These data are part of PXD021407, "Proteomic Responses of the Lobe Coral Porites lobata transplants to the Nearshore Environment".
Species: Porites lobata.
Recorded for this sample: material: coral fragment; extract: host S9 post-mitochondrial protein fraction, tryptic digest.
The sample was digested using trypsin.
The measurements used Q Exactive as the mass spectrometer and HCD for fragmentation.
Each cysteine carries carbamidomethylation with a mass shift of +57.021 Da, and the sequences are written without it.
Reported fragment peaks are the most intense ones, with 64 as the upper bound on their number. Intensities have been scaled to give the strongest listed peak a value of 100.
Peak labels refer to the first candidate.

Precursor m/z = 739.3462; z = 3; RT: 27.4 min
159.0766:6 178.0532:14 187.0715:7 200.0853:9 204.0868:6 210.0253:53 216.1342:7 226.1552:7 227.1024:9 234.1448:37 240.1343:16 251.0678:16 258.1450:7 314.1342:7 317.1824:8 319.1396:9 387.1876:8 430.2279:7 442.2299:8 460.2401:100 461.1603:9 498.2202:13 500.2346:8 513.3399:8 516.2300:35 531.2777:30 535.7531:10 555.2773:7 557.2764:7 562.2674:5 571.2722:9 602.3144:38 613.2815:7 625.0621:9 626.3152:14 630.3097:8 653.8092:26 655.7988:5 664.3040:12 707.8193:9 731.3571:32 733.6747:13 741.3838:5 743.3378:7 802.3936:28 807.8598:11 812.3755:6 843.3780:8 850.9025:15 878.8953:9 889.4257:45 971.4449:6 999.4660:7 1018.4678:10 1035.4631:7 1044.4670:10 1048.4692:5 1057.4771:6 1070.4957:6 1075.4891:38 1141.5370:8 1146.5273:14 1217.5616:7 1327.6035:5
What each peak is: 234.14: y2 +SK, 460.24: y4 +PE, 531.28: y5 +A, 602.31: y6 +A, 731.36: y7 +E, 802.39: y8 +A, 889.43: y9 +S, 1018.47: y10 +E, 1075.49: y11 +G, 1146.53: y12 +A, 1217.56: y13 +A, 850.90: y17^2, 1044.47: y20^2 +EEE, 258.15: b2 +KE, 387.19: b3 +E, 516.23: b4 +E, 613.28: b5 +P, 741.38: b6 +K, 999.47: b8 +EE, 500.23: b8^2, 1070.50: b9 +A, 535.75: b9^2, 1141.54: b10 +A, 571.27: b10^2, 1327.60: b12 +GE, 664.30: b12^2, 707.82: b13^2 +S, 743.34: b14^2 +A, 807.86: b15^2 +E, 843.38: b16^2 +A, 878.90: b17^2 +A, 1035.46: b20^2 +PES, 216.13: y2-H2O, 442.23: y4-H2O, 1057.48: y11-H2O, 240.13: b2-H2O, 498.22: b4-H2O, 562.27: b10-H2O^2, 733.67: prec-NH3^3, 159.08: int(SA), 187.07: int(GE), 226.16: int(PK), 227.10: int(EP), 314.13: int(PES), 555.28: int(PKEEA), 626.32: int(PKEEAA)
Candidate: KEEEPKEEAAGESAEAAPESK (confidence 99%)
Modifications: none
Chemical formula: C91H146N24O40
Calculated mass: 2215.0128 Da
Precursor mass error: +1.8 ppm
Backbone bonds with an ion: 18 of 20
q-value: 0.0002
Source protein: Failed axon connections protein (PLOB_00025530, A0ABN8NQE3)
Residues: 381-401